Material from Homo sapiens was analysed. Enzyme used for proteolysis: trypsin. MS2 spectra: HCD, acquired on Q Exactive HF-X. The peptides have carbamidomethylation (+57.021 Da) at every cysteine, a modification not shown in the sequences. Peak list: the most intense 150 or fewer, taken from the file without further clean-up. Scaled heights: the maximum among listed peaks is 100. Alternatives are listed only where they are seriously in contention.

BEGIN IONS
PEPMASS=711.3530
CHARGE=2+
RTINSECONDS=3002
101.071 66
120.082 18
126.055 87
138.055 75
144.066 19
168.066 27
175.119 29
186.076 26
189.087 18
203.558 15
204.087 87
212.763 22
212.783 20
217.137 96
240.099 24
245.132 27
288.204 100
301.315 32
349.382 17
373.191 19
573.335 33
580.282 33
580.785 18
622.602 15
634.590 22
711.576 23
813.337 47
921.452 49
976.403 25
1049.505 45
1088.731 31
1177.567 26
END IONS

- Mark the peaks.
  - 175.12: y1
- 288.20: y2
- 573.34: y5
- 921.45: y8
- 1049.51: y9
- 1177.57: y10
- 245.13: b2
- 373.19: b3
- 580.28: y10-H2O++
- 217.14: a2
- 101.07: immonium Q
- 580.79: y10-H2O++ 13C

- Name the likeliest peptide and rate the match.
  MLQQSTCGLDLR (very high)

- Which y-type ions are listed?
  y1, y2, y5, y8, y9 and y10.

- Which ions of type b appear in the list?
  b2 and b3.

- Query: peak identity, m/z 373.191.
  At m/z 373.191 the ion is b3, which denotes the first 3 residues (MLQ), charge 1+.